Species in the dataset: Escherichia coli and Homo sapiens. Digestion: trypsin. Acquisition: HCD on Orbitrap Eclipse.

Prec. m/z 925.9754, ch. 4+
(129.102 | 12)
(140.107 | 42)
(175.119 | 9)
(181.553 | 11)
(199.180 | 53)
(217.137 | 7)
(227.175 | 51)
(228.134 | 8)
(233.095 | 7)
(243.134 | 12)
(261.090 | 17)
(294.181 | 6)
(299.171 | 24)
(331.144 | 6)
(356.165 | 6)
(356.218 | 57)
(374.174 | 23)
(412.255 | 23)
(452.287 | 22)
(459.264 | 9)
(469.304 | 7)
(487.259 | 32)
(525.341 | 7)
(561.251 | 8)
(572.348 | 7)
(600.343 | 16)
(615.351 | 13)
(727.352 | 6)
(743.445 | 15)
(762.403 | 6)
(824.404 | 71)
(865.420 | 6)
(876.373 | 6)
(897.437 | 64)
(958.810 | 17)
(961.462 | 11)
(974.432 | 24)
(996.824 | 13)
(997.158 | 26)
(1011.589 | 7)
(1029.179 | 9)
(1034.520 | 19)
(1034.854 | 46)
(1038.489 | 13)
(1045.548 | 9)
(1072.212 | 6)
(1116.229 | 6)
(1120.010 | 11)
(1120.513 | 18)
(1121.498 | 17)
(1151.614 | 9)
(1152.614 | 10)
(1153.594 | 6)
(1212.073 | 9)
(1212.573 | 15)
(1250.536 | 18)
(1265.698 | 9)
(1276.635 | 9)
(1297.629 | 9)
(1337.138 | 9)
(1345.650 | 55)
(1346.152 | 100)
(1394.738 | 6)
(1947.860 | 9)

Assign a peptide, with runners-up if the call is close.
LLEMILNK[Propionyl]PGLK[Propionyl]YKPVC[Carbamidomethyl]NQVEC[Carbamidomethyl]HPYFNQR, 0.85; or anything else, 0.15

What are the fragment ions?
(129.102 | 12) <none>
(140.107 | 42) <none>
(175.119 | 9) <y1+>
(181.553 | 11) <none>
(199.180 | 53) <a2+>
(217.137 | 7) <none>
(227.175 | 51) <b2+>
(228.134 | 8) <int(LN)>
(233.095 | 7) <int(EM-CO)>
(243.134 | 12) <int(LE)>
(261.090 | 17) <int(EM)>
(294.181 | 6) <none>
(299.171 | 24) <int(NK[Propionyl])>
(331.144 | 6) <none>
(356.165 | 6) <int(LEM-H2O)>
(356.218 | 57) <b3+>
(374.174 | 23) <int(LEM)>
(412.255 | 23) <int(LNK[Propionyl])>
(452.287 | 22) <int(K[Propionyl]PGL)>
(459.264 | 9) <a4+>
(469.304 | 7) <none>
(487.259 | 32) <b4+>
(525.341 | 7) <int(ILNK[Propionyl])>
(561.251 | 8) <y8++>
(572.348 | 7) <a5+>
(600.343 | 16) <b5+>
(615.351 | 13) <int(PGLK[Propionyl]Y)>
(727.352 | 6) <y5+>
(743.445 | 15) <int(PGLK[Propionyl]YK)>
(762.403 | 6) <none>
(824.404 | 71) <y6+>
(865.420 | 6) <none>
(876.373 | 6) <y13++>
(897.437 | 64) <y21+++>
(958.810 | 17) <y22+++>
(961.462 | 11) <y7+>
(974.432 | 24) <y15++>
(996.824 | 13) <y23+++>
(997.158 | 26) <y23+++ M+1>
(1011.589 | 7) <b8+>
(1029.179 | 9) <none>
(1034.520 | 19) <y24+++>
(1034.854 | 46) <y24+++ M+1>
(1038.489 | 13) <y16++>
(1045.548 | 9) <none>
(1072.212 | 6) <y25+++>
(1116.229 | 6) <none>
(1120.010 | 11) <y17++>
(1120.513 | 18) <y17++ M+1>
(1121.498 | 17) <y8+>
(1151.614 | 9) <none>
(1152.614 | 10) <none>
(1153.594 | 6) <none>
(1212.073 | 9) <y18++>
(1212.573 | 15) <y18++ M+1>
(1250.536 | 18) <y9+>
(1265.698 | 9) <none>
(1276.635 | 9) <none>
(1297.629 | 9) <none>
(1337.138 | 9) <y21-NH3++>
(1345.650 | 55) <y21++>
(1346.152 | 100) <y21++ M+1>
(1394.738 | 6) <none>
(1947.860 | 9) <y15+>

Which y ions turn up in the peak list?
y1, y5, y6, y7, y8, y9, y13, y15, y16, y17, y18, y21, y22, y23, y24 and y25.

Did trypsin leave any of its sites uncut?
No, none.